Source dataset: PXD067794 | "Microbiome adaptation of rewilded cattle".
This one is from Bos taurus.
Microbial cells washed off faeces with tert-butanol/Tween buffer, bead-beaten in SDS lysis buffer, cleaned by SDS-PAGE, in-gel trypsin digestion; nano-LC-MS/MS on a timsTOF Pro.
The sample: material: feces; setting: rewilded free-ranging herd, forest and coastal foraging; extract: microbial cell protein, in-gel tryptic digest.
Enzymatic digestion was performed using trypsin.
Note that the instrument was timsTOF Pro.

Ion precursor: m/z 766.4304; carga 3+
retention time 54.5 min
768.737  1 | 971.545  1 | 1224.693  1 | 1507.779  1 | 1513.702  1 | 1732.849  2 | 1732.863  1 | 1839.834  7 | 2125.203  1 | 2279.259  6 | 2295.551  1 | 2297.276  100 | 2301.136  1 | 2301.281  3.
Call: GNLASIHSLKFNLQVQSLATR (0.60); alternatively something unlisted (0.40)
Fragment annotation:
971.545: y17++
2297.276: precursor